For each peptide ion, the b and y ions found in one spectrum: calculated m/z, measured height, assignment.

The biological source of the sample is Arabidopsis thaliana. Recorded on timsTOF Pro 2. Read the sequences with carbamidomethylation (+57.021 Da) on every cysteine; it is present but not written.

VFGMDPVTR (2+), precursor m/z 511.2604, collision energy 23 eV
BEGIN PEAKS
(247.144,100%) b2
(472.288,56%) y4
(550.233,55%) b5
(587.315,36%) y5
(718.355,42%) y6
(775.377,75%) y7
(922.445,44%) y8
END PEAKS

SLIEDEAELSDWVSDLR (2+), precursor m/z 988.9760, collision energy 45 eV
BEGIN PEAKS
(314.207,94%) b3
(403.230,43%) y3
(490.262,100%) y4
(558.277,75%) b5
(589.330,40%) y5
(687.320,53%) b6
(758.357,39%) b7
(887.399,63%) b8
(890.437,84%) y7
(977.469,89%) y8
(1000.483,30%) b9
(1090.553,44%) y9
(1290.632,33%) y11
(1388.622,58%) b12
(1534.702,32%) y13
END PEAKS

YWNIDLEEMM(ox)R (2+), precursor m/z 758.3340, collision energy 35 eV
BEGIN PEAKS
(322.154,17%) y2
(350.150,68%) b2
(453.195,96%) y3
(464.193,65%) b3
(577.277,100%) b4
(582.237,27%) y4
(692.304,71%) b5
(711.280,49%) y5
(824.364,59%) y6
(939.391,42%) y7
(1052.475,53%) y8
(1063.473,53%) b8
(1166.518,37%) y9
END PEAKS

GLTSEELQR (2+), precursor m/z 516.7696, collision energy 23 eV
BEGIN PEAKS
(303.178,66%) y2
(416.262,100%) y3
(545.304,30%) y4
(674.347,46%) y5
(761.379,49%) y6
(862.427,78%) y7
END PEAKS

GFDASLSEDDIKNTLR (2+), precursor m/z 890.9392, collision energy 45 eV
BEGIN PEAKS
(320.124,91%) b3
(389.251,70%) y3
(478.193,86%) b5
(503.294,43%) y4
(591.277,71%) b6
(631.389,100%) y5
(744.473,86%) y6
(807.352,84%) b8
(859.500,64%) y7
(974.527,45%) y8
(1037.406,37%) b10
(1103.569,52%) y9
(1190.601,72%) y10
(1303.685,50%) y11
(1390.717,56%) y12
END PEAKS

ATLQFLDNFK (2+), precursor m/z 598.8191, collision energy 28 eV
BEGIN PEAKS
(523.251,100%) y4
(561.303,34%) b5
(636.335,26%) y5
(783.404,83%) y6
(911.462,79%) y7
(1024.546,10%) y8
END PEAKS

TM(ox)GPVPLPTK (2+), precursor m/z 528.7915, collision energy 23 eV
BEGIN PEAKS
(248.160,39%) y2
(306.112,42%) b3
(345.213,49%) y3
(502.233,65%) b5
(555.350,43%) y5
(712.370,93%) b7
(751.471,55%) y7
(808.493,100%) y8
END PEAKS

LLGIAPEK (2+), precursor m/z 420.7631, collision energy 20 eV
BEGIN PEAKS
(373.208,21%) y3
(444.245,51%) y4
(557.329,24%) y5
(614.351,100%) y6
(727.435,39%) y7
END PEAKS

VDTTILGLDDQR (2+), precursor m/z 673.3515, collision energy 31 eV
BEGIN PEAKS
(303.178,32%) y2
(418.204,32%) y3
(530.282,33%) b5
(643.366,31%) b6
(646.315,68%) y5
(703.337,44%) y6
(816.421,42%) y7
(929.505,42%) y8
(1030.553,100%) y9
(1131.600,42%) y10
END PEAKS

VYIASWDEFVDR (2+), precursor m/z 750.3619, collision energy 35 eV
BEGIN PEAKS
(263.139,100%) b2
(376.223,84%) b3
(389.214,76%) y3
(536.283,84%) y4
(665.325,96%) y5
(780.352,43%) y6
(966.432,59%) y7
(1053.464,70%) y8
(1124.501,63%) y9
(1237.585,22%) y10
END PEAKS

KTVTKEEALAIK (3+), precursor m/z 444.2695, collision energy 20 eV
BEGIN PEAKS
(331.234,43%) y3
(444.245,34%) b8²⁺
(444.318,40%) y4
(451.271,57%) y8²⁺
(501.795,41%) y9²⁺
(515.355,100%) y5
(551.329,55%) y10²⁺
(592.848,48%) b11²⁺
(601.853,48%) y11²⁺
(644.398,29%) y6
(687.404,31%) b6
(773.440,33%) y7
(887.483,27%) b8
(1000.567,40%) b9
(1002.583,35%) y9
END PEAKS

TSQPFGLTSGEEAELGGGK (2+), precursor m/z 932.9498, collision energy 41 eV
BEGIN PEAKS
(261.156,75%) y3
(431.261,53%) y5
(561.267,35%) b5
(618.288,63%) b6
(631.341,61%) y7
(731.372,37%) b7
(760.384,75%) y8
(832.420,63%) b8
(919.452,27%) b9
(946.448,50%) y10
(1033.480,25%) y11
(1134.527,43%) y12
(1304.633,100%) y14
(1305.596,35%) b13
(1548.754,28%) y16
END PEAKS

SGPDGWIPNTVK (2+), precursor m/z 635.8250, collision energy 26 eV
BEGIN PEAKS
(242.114,61%) b3
(357.140,100%) b4
(414.162,70%) b5
(558.325,79%) y5
(600.241,100%) b6
(671.409,95%) y6
(713.325,88%) b7
(857.488,81%) y7
(914.509,90%) y8
(1029.536,85%) y9
END PEAKS

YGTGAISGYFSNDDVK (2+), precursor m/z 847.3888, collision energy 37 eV
BEGIN PEAKS
(246.181,20%) y2
(563.282,69%) b6
(590.278,50%) y5
(650.314,67%) b7
(677.310,44%) y6
(824.378,79%) y7
(870.399,100%) b9
(987.442,74%) y8
(1017.468,89%) b10
(1044.463,80%) y9
(1131.495,100%) y10
(1244.579,55%) y11
(1372.638,68%) y13
END PEAKS